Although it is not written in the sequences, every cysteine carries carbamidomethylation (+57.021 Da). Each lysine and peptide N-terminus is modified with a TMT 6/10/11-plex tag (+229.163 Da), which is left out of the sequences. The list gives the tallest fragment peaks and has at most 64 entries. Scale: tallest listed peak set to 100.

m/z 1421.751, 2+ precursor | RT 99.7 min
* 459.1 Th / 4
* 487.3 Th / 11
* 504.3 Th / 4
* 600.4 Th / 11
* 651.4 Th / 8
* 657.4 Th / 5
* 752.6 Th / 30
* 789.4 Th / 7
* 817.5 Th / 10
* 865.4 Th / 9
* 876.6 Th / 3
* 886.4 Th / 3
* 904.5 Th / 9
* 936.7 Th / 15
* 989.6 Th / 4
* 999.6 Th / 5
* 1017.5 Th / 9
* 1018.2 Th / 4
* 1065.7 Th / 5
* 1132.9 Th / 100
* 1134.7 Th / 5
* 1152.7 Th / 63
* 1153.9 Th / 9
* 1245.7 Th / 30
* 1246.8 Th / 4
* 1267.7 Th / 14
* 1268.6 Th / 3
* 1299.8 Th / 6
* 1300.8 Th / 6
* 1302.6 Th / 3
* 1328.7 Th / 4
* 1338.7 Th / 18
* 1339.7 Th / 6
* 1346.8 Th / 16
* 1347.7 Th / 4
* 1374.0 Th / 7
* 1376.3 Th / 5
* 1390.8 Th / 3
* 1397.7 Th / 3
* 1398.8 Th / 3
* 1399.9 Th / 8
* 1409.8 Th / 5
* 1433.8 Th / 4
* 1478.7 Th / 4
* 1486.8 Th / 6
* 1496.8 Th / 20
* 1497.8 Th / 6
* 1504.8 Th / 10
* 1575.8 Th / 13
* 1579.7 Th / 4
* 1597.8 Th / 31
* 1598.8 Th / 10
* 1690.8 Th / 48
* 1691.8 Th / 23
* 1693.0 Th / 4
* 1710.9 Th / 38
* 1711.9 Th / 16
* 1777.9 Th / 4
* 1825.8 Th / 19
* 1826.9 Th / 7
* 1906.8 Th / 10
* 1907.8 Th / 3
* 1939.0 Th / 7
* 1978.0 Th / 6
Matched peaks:
504.3  y2 +QK
651.4  y3 +F
752.6  y4 +T
865.4  y5 +I
936.7  y6 +A
1065.7  y7 +E
1152.7  y8 +S
1267.7  y9 +D
1338.7  y10 +A
1409.8  y11 +A
1496.8  y12 +S
1597.8  y13 +T
1710.9  y14 +I
1825.8  y15 +D
1939.0  y16 +I
487.3  b3 +GSL
600.4  b4 +L
657.4  b5 +G
817.5  b6 +C
904.5  b7 +S
1017.5  b8 +I
1132.9  b9 +D
1245.7  b10 +I
1346.8  b11 +T
1433.8  b12 +S
1504.8  b13 +A
1575.8  b14 +A
1690.8  b15 +D
1777.9  b16 +S
1906.8  b17 +E
1978.0  b18 +A
1134.7  y8-H2O
1478.7  y12-H2O
1579.7  y13-H2O
886.4  b7-H2O
999.6  b8-H2O
1328.7  b11-H2O
1486.8  b13-H2O
789.4  a6
876.6  a7
989.6  a8
1153.9  y8+i
1246.8  b10+i
1268.6  y9+i
1339.7  y10+i
1347.7  b11+i
1497.8  y12+i
1598.8  y13+i
1691.8  b15+i
1711.9  y14+i
1826.9  y15+i
1907.8  b17+i
Match: GSLLGCSIDITSAADSEAITFQK
Chance of being right: 0.99
Next best: nothing close
Modifications: only the fixed ones
Elemental formula: C117[13C]8H206N28[15N]2O42S
Calculated mass: 2841.4836 Da
Intensity explained: 93%
Backbone bonds with an ion: 19 of 22
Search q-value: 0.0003
Neutral mass: 2841.487 Da
Residues whose order the peaks leave open: G1-L3, Q22-K23

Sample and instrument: Species sampled: Homo sapiens. Exploratory study of the host proteome in bronchoalveolar lavage fluid supernatant from tuberculosis patients, comparing active pretreatment TB cases with clinically cured patients at the end of standard 6-month therapy (one of whom later relapsed). All ten patient samples were multiplexed in a single TMT 10-plex set and fractionated into 10 fractions before LC-MS. Recorded for this sample: material: bronchoalveolar lavage fluid supernatant; mixed groups: active TB pretreatment and end of treatment in one TMT set; extract: albumin and IgG depleted, C18 StageTip fractionated peptides; fraction: fraction 7. Proteins were digested with trypsin. Which instrument and fragmentation? Orbitrap Fusion Lumos and CID. Expect fragment mass errors of up to 0.5 m/z.